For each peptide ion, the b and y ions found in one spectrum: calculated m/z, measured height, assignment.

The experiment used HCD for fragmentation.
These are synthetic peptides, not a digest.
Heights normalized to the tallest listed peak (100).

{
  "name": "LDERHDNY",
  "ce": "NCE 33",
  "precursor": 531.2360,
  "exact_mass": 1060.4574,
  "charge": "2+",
  "ms2": {"182.081": [63, "y1"], "229.118": [35, "b2"], "296.124": [18, "y2"], "326.164": [15, "b5²⁺"], "383.678": [75, "b6²⁺"], "417.180": [55, "y6²⁺"], "440.699": [100, "b7²⁺"], "474.694": [42, "y7²⁺"], "514.262": [32, "b4"], "651.321": [21, "b5"], "704.311": [13, "y5"], "766.348": [66, "b6"], "833.354": [42, "y6"], "880.391": [29, "b7"], "948.381": [85, "y7"]}
}

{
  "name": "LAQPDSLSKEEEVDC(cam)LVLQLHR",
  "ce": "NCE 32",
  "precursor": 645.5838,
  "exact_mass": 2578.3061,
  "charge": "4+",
  "ms2": {"175.119": [25, "y1"], "185.128": [38, "b2"], "312.178": [28, "y2"], "313.187": [22, "b3"], "333.706": [12, "y5²⁺"], "383.240": [11, "y6²⁺"], "385.210": [2, "y9³⁺"], "425.262": [29, "y3"], "439.782": [4, "y7²⁺"], "519.797": [7, "y8²⁺"], "553.320": [52, "y4"], "577.311": [8, "y9²⁺"], "618.984": [4, "y15³⁺"], "626.845": [4, "y10²⁺"], "666.405": [100, "y5"], "685.690": [5, "y17³⁺"], "691.366": [2, "y11²⁺"], "724.032": [2, "y18³⁺"], "755.888": [2, "y12²⁺"], "756.383": [42, "y19³⁺"], "765.473": [63, "y6"], "820.409": [6, "y13²⁺"], "878.557": [20, "y7"], "884.457": [7, "y14²⁺"], "927.973": [9, "y15²⁺"], "984.515": [2, "y16²⁺"], "1028.031": [8, "y17²⁺"], "1038.588": [13, "y8"], "1085.544": [6, "y18²⁺"], "1134.070": [15, "y19²⁺"], "1134.575": [21, "b20²⁺"], "1153.615": [17, "y9"], "1252.683": [5, "y10"]}
}

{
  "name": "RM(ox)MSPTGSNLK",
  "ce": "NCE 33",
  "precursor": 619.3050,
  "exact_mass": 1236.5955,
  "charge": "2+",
  "ms2": {"147.113": [87, "y1"], "260.197": [43, "y2"], "374.240": [13, "y3"], "435.184": [9, "b3"], "489.710": [9, "b9²⁺"], "518.293": [17, "y5"], "522.216": [26, "b4"], "546.252": [13, "b10²⁺"], "716.394": [26, "y7"], "720.317": [22, "b6"], "777.338": [26, "b7"], "864.370": [43, "b8"], "978.413": [100, "b9"], "1091.497": [26, "b10"]}
}

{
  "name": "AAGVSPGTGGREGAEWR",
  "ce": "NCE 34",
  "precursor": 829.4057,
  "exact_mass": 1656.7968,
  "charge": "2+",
  "ms2": {"143.081": [6, "b2"], "175.119": [38, "y1"], "200.103": [31, "b3"], "299.171": [6, "b4"], "361.198": [100, "y2"], "386.203": [6, "b5"], "618.299": [19, "y5"], "636.808": [31, "y12²⁺"], "680.324": [12, "y13²⁺"], "747.342": [6, "y6"], "758.369": [12, "y15²⁺"], "1272.608": [6, "y12"], "1297.613": [50, "b15"]}
}

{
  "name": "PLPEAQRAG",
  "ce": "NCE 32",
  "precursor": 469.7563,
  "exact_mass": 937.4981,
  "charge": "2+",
  "ms2": {"211.144": [11, "b2"], "303.178": [2, "y3"], "364.688": [41, "y7²⁺"], "421.230": [1, "y8²⁺"], "431.236": [3, "y4"], "502.273": [25, "y5"], "631.316": [21, "y6"], "728.369": [100, "y7"], "841.453": [4, "y8"]}
}